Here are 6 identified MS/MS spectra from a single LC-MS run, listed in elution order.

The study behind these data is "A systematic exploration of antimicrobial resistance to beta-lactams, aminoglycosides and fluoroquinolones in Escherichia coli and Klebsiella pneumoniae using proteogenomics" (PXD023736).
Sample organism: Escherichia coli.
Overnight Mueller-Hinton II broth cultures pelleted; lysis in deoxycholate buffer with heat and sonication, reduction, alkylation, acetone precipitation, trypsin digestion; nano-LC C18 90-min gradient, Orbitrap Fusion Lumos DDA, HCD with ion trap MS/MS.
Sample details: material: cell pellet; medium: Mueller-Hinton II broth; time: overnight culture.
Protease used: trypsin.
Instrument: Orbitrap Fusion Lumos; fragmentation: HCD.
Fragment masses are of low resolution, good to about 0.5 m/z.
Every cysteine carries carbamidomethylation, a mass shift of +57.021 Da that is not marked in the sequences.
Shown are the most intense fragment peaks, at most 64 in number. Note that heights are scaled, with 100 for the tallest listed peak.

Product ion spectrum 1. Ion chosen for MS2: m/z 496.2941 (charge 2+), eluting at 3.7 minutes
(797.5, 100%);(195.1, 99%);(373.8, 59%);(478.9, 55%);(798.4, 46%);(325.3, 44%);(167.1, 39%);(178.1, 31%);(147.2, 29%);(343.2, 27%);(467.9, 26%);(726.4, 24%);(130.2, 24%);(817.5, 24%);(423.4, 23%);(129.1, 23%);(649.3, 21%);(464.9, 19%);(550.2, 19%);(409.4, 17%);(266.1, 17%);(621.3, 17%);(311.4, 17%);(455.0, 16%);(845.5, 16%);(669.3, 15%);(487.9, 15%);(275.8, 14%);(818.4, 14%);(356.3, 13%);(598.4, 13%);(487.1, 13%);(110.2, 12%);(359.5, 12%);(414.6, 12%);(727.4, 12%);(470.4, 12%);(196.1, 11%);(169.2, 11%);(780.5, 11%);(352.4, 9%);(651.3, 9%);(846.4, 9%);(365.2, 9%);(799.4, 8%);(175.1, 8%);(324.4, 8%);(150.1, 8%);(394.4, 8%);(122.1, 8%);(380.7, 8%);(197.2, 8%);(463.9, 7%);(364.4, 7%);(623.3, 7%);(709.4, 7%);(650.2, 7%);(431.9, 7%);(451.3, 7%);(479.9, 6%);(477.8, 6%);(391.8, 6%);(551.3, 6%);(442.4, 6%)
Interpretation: GHAQRVPVK (0.99)
Mods: none; Theoretical neutral mass: 990.5723 Da; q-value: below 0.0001; Protein: Glyceraldehyde-3-phosphate dehydrogenase C (gapC, P58072)
Fragment annotation:
(797.5, 100%) "y7";(195.1, 99%) "b2";(373.8, 59%) "b7(2+)";(478.9, 55%) "?";(798.4, 46%) "y7 iso1";(325.3, 44%) "b6(2+) or y3-H2O";(167.1, 39%) "a2";(178.1, 31%) "?";(147.2, 29%) "y1";(343.2, 27%) "y3";(467.9, 26%) "y8(2+)";(726.4, 24%) "y6";(130.2, 24%) "?";(817.5, 24%) "a8";(423.4, 23%) "?";(129.1, 23%) "y1-H2O";(649.3, 21%) "b6";(464.9, 19%) "?";(550.2, 19%) "b5";(409.4, 17%) "?";(266.1, 17%) "b3";(621.3, 17%) "a6";(311.4, 17%) "?";(455.0, 16%) "?";(845.5, 16%) "b8";(669.3, 15%) "?";(487.9, 15%) "?";(275.8, 14%) "?";(818.4, 14%) "?";(356.3, 13%) "?";(598.4, 13%) "y5";(487.1, 13%) "precursor-H2O(2+)";(110.2, 12%) "?";(359.5, 12%) "?";(414.6, 12%) "?";(727.4, 12%) "y6 iso1";(470.4, 12%) "?";(196.1, 11%) "?";(169.2, 11%) "?";(780.5, 11%) "y7-NH3";(352.4, 9%) "?";(651.3, 9%) "?";(846.4, 9%) "b8 iso1";(365.2, 9%) "?";(799.4, 8%) "?";(175.1, 8%) "?";(324.4, 8%) "?";(150.1, 8%) "?";(394.4, 8%) "?";(122.1, 8%) "?";(380.7, 8%) "?";(197.2, 8%) "?";(463.9, 7%) "?";(364.4, 7%) "?";(623.3, 7%) "?";(709.4, 7%) "y6-NH3";(650.2, 7%) "b6 iso1";(431.9, 7%) "?";(451.3, 7%) "?";(479.9, 6%) "?";(477.8, 6%) "?";(391.8, 6%) "?";(551.3, 6%) "b5 iso1";(442.4, 6%) "y4"

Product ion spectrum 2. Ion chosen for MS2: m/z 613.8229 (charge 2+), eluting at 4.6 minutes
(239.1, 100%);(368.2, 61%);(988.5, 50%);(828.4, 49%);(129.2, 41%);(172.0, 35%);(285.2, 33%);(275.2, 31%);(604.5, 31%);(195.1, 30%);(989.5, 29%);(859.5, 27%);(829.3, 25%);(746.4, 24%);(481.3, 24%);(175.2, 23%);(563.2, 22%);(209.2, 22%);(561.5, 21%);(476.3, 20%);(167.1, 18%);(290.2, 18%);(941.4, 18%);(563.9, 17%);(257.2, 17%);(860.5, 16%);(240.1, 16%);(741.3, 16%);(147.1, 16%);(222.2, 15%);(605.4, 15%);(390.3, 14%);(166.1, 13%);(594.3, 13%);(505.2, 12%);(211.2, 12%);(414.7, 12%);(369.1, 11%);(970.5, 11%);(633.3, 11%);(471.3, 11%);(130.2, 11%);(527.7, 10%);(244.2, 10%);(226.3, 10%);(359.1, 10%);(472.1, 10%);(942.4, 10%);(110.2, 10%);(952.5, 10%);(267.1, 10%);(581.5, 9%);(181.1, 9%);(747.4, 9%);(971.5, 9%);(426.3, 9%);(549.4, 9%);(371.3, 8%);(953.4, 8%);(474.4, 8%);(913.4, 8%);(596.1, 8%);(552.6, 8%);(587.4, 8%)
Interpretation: THEILQDDKK (0.99)
Mods: none; Theoretical neutral mass: 1225.6303 Da; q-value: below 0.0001; Protein: Dimethyl sulfoxide reductase DmsA (dmsA, P18775)
Fragment annotation:
(239.1, 100%) "b2";(368.2, 61%) "b3";(988.5, 50%) "y8";(828.4, 49%) "?";(129.2, 41%) "y1-H2O";(172.0, 35%) "?";(285.2, 33%) "?";(275.2, 31%) "y2";(604.5, 31%) "precursor-H2O(2+)";(195.1, 30%) "?";(989.5, 29%) "y8 iso1";(859.5, 27%) "y7";(829.3, 25%) "?";(746.4, 24%) "y6";(481.3, 24%) "b4";(175.2, 23%) "?";(563.2, 22%) "?";(209.2, 22%) "?";(561.5, 21%) "?";(476.3, 20%) "?";(167.1, 18%) "?";(290.2, 18%) "?";(941.4, 18%) "?";(563.9, 17%) "?";(257.2, 17%) "y2-H2O";(860.5, 16%) "y7 iso1";(240.1, 16%) "?";(741.3, 16%) "?";(147.1, 16%) "y1";(222.2, 15%) "?";(605.4, 15%) "?";(390.3, 14%) "y3";(166.1, 13%) "?";(594.3, 13%) "b5";(505.2, 12%) "y4";(211.2, 12%) "a2";(414.7, 12%) "?";(369.1, 11%) "b3 iso1";(970.5, 11%) "y8-H2O";(633.3, 11%) "y5";(471.3, 11%) "?";(130.2, 11%) "?";(527.7, 10%) "?";(244.2, 10%) "?";(226.3, 10%) "?";(359.1, 10%) "?";(472.1, 10%) "?";(942.4, 10%) "?";(110.2, 10%) "imm H";(952.5, 10%) "b8";(267.1, 10%) "?";(581.5, 9%) "?";(181.1, 9%) "?";(747.4, 9%) "y6 iso1";(971.5, 9%) "?";(426.3, 9%) "?";(549.4, 9%) "?";(371.3, 8%) "?";(953.4, 8%) "?";(474.4, 8%) "?";(913.4, 8%) "?";(596.1, 8%) "?";(552.6, 8%) "?";(587.4, 8%) "?"

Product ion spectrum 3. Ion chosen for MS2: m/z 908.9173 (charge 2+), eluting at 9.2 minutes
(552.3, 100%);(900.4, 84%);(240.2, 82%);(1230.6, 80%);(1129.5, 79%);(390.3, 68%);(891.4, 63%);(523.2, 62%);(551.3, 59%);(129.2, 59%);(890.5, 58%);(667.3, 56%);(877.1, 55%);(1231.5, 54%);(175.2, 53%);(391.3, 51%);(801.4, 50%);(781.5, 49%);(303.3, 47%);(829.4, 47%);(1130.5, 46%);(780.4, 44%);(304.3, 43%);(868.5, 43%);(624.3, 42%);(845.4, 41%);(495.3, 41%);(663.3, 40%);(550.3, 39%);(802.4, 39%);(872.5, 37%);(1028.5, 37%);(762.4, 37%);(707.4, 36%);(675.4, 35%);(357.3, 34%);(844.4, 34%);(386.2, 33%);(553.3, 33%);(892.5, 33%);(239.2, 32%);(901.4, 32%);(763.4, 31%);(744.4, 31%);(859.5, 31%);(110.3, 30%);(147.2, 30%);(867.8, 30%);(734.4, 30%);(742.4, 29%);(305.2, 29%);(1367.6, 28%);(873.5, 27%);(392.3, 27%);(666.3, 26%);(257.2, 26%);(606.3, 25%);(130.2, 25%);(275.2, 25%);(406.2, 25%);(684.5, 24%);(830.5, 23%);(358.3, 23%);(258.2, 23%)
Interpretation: [Acetyl]-SQQHTTQASGQGM[Oxidation]LER (0.90)
Mods: acetylation on the N-terminus and oxidation on M13; Theoretical neutral mass: 1815.8170 Da; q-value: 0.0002; Protein: Adenine permease PurP (yieG, A0A9Q7EBF8)
Fragment annotation:
(552.3, 100%) "?";(900.4, 84%) "?";(240.2, 82%) "b2-H2O";(1230.6, 80%) "?";(1129.5, 79%) "?";(390.3, 68%) "?";(891.4, 63%) "?";(523.2, 62%) "b4";(551.3, 59%) "?";(129.2, 59%) "?";(890.5, 58%) "?";(667.3, 56%) "?";(877.1, 55%) "?";(1231.5, 54%) "?";(175.2, 53%) "y1";(391.3, 51%) "?";(801.4, 50%) "?";(781.5, 49%) "?";(303.3, 47%) "?";(829.4, 47%) "?";(1130.5, 46%) "?";(780.4, 44%) "y14(2+)";(304.3, 43%) "?";(868.5, 43%) "?";(624.3, 42%) "b5";(845.4, 41%) "?";(495.3, 41%) "?";(663.3, 40%) "?";(550.3, 39%) "?";(802.4, 39%) "?";(872.5, 37%) "?";(1028.5, 37%) "?";(762.4, 37%) "?";(707.4, 36%) "b6-H2O";(675.4, 35%) "?";(357.3, 34%) "?";(844.4, 34%) "y15(2+)";(386.2, 33%) "b3";(553.3, 33%) "?";(892.5, 33%) "?";(239.2, 32%) "?";(901.4, 32%) "?";(763.4, 31%) "?";(744.4, 31%) "?";(859.5, 31%) "?";(110.3, 30%) "imm H";(147.2, 30%) "?";(867.8, 30%) "?";(734.4, 30%) "?";(742.4, 29%) "?";(305.2, 29%) "?";(1367.6, 28%) "?";(873.5, 27%) "?";(392.3, 27%) "?";(666.3, 26%) "?";(257.2, 26%) "?";(606.3, 25%) "b5-H2O";(130.2, 25%) "?";(275.2, 25%) "?";(406.2, 25%) "?";(684.5, 24%) "?";(830.5, 23%) "?";(358.3, 23%) "?";(258.2, 23%) "?"

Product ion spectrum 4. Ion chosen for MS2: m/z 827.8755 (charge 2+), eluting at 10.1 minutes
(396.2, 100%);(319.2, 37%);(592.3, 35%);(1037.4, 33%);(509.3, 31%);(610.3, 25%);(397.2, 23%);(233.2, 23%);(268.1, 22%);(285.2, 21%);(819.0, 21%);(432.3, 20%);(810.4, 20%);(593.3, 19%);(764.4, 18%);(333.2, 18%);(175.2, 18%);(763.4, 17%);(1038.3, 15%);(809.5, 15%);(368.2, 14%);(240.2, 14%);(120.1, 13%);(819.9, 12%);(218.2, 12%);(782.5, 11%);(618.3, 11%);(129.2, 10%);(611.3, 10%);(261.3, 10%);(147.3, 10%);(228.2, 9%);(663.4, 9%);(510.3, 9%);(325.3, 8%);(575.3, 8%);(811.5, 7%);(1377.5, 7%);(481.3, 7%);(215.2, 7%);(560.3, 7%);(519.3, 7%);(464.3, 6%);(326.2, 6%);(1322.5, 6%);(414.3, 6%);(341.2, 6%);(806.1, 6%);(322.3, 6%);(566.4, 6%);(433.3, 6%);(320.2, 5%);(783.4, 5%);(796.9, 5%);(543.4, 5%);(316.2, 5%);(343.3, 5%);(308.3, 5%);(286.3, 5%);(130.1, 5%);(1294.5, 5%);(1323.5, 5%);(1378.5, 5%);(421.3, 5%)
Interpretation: FISNRPCASCEGTR (0.90)
Mods: only the fixed ones; Theoretical neutral mass: 1653.7352 Da; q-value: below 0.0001; Protein: UvrABC system protein A (uvrA, Q8X5U9)
Fragment annotation:
(396.2, 100%) "?";(319.2, 37%) "?";(592.3, 35%) "?";(1037.4, 33%) "y9";(509.3, 31%) "?";(610.3, 25%) "?";(397.2, 23%) "?";(233.2, 23%) "a2";(268.1, 22%) "?";(285.2, 21%) "?";(819.0, 21%) "precursor-H2O(2+)";(432.3, 20%) "?";(810.4, 20%) "?";(593.3, 19%) "?";(764.4, 18%) "?";(333.2, 18%) "y3";(175.2, 18%) "y1";(763.4, 17%) "y7-NH3";(1038.3, 15%) "y9 iso1";(809.5, 15%) "?";(368.2, 14%) "?";(240.2, 14%) "?";(120.1, 13%) "?";(819.9, 12%) "?";(218.2, 12%) "?";(782.5, 11%) "?";(618.3, 11%) "b5";(129.2, 10%) "?";(611.3, 10%) "?";(261.3, 10%) "b2";(147.3, 10%) "?";(228.2, 9%) "?";(663.4, 9%) "?";(510.3, 9%) "?";(325.3, 8%) "?";(575.3, 8%) "?";(811.5, 7%) "?";(1377.5, 7%) "y12-NH3";(481.3, 7%) "?";(215.2, 7%) "?";(560.3, 7%) "?";(519.3, 7%) "y9(2+)";(464.3, 6%) "?";(326.2, 6%) "?";(1322.5, 6%) "b11";(414.3, 6%) "?";(341.2, 6%) "?";(806.1, 6%) "?";(322.3, 6%) "?";(566.4, 6%) "?";(433.3, 6%) "?";(320.2, 5%) "?";(783.4, 5%) "?";(796.9, 5%) "?";(543.4, 5%) "?";(316.2, 5%) "y3-NH3";(343.3, 5%) "?";(308.3, 5%) "?";(286.3, 5%) "?";(130.1, 5%) "?";(1294.5, 5%) "?";(1323.5, 5%) "b11 iso1";(1378.5, 5%) "y12-NH3 iso1";(421.3, 5%) "?"

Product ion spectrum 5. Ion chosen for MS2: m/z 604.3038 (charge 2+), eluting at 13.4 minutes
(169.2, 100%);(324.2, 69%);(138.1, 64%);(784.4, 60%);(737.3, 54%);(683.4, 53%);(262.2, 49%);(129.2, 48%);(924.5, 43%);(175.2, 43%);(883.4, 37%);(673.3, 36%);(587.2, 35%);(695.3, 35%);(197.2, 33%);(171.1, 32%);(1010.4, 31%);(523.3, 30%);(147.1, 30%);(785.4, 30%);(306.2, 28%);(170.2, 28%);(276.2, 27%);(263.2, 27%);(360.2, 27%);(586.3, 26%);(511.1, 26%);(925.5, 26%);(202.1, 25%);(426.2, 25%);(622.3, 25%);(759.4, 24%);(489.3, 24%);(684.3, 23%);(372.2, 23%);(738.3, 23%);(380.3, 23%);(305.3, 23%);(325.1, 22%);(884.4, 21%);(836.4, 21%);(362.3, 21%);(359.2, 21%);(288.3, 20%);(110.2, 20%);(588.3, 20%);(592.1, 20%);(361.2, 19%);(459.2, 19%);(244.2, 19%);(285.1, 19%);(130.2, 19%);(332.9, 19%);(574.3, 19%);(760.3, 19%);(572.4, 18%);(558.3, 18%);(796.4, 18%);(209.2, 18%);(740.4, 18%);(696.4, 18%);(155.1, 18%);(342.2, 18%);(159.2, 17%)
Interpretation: LGNSVDVAM[Oxidation]TGK (0.99)
Mods: oxidation on M9; Theoretical neutral mass: 1206.5914 Da; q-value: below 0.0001; Protein: Aerobic respiration control sensor protein ArcB (arcB, P58363)
Fragment annotation:
(169.2, 100%) "?";(324.2, 69%) "?";(138.1, 64%) "?";(784.4, 60%) "?";(737.3, 54%) "y7";(683.4, 53%) "?";(262.2, 49%) "?";(129.2, 48%) "y1-H2O";(924.5, 43%) "?";(175.2, 43%) "?";(883.4, 37%) "?";(673.3, 36%) "?";(587.2, 35%) "?";(695.3, 35%) "?";(197.2, 33%) "?";(171.1, 32%) "b2";(1010.4, 31%) "?";(523.3, 30%) "y5";(147.1, 30%) "y1";(785.4, 30%) "?";(306.2, 28%) "?";(170.2, 28%) "?";(276.2, 27%) "?";(263.2, 27%) "?";(360.2, 27%) "?";(586.3, 26%) "b6";(511.1, 26%) "?";(925.5, 26%) "?";(202.1, 25%) "?";(426.2, 25%) "?";(622.3, 25%) "y6";(759.4, 24%) "?";(489.3, 24%) "?";(684.3, 23%) "?";(372.2, 23%) "b4";(738.3, 23%) "y7 iso1";(380.3, 23%) "?";(305.3, 23%) "y3";(325.1, 22%) "?";(884.4, 21%) "?";(836.4, 21%) "y8";(362.3, 21%) "?";(359.2, 21%) "?";(288.3, 20%) "?";(110.2, 20%) "?";(588.3, 20%) "?";(592.1, 20%) "?";(361.2, 19%) "?";(459.2, 19%) "?";(244.2, 19%) "?";(285.1, 19%) "b3";(130.2, 19%) "?";(332.9, 19%) "?";(574.3, 19%) "?";(760.3, 19%) "?";(572.4, 18%) "?";(558.3, 18%) "?";(796.4, 18%) "?";(209.2, 18%) "?";(740.4, 18%) "?";(696.4, 18%) "?";(155.1, 18%) "?";(342.2, 18%) "?";(159.2, 17%) "?"

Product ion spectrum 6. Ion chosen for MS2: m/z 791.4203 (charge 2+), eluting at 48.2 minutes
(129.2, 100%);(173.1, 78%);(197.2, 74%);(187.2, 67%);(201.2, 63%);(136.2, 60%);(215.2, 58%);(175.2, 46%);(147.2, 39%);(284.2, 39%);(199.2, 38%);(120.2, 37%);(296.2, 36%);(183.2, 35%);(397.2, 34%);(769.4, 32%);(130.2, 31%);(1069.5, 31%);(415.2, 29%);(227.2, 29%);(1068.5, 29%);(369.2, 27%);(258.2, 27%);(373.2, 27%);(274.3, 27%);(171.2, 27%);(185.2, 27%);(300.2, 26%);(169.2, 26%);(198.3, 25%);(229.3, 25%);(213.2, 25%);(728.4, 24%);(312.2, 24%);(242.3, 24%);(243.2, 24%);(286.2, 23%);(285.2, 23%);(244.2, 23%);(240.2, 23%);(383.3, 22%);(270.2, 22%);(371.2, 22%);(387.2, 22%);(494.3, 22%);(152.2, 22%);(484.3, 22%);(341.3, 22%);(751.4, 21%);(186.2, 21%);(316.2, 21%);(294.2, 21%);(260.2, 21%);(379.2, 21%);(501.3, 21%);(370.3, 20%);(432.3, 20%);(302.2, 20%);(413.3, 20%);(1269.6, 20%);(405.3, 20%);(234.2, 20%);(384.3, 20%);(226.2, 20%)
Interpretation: ITVTVDSDSYQLLK (0.99)
Mods: none; Theoretical neutral mass: 1580.8298 Da; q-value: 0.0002; Protein: Antitoxin CcdA (ccdA, P62553)
Fragment annotation:
(129.2, 100%) "?";(173.1, 78%) "?";(197.2, 74%) "?";(187.2, 67%) "a2";(201.2, 63%) "?";(136.2, 60%) "imm Y";(215.2, 58%) "b2";(175.2, 46%) "?";(147.2, 39%) "y1";(284.2, 39%) "?";(199.2, 38%) "?";(120.2, 37%) "?";(296.2, 36%) "b3-H2O";(183.2, 35%) "?";(397.2, 34%) "b4-H2O";(769.4, 32%) "?";(130.2, 31%) "?";(1069.5, 31%) "?";(415.2, 29%) "b4";(227.2, 29%) "?";(1068.5, 29%) "y9";(369.2, 27%) "?";(258.2, 27%) "?";(373.2, 27%) "y3";(274.3, 27%) "?";(171.2, 27%) "?";(185.2, 27%) "?";(300.2, 26%) "?";(169.2, 26%) "?";(198.3, 25%) "?";(229.3, 25%) "?";(213.2, 25%) "?";(728.4, 24%) "?";(312.2, 24%) "?";(242.3, 24%) "?";(243.2, 24%) "?";(286.2, 23%) "a3";(285.2, 23%) "?";(244.2, 23%) "?";(240.2, 23%) "?";(383.3, 22%) "?";(270.2, 22%) "?";(371.2, 22%) "?";(387.2, 22%) "a4";(494.3, 22%) "?";(152.2, 22%) "?";(484.3, 22%) "y4-NH3";(341.3, 22%) "?";(751.4, 21%) "y6";(186.2, 21%) "?";(316.2, 21%) "?";(294.2, 21%) "?";(260.2, 21%) "y2";(379.2, 21%) "?";(501.3, 21%) "y4";(370.3, 20%) "?";(432.3, 20%) "?";(302.2, 20%) "?";(413.3, 20%) "?";(1269.6, 20%) "?";(405.3, 20%) "?";(234.2, 20%) "?";(384.3, 20%) "?";(226.2, 20%) "?"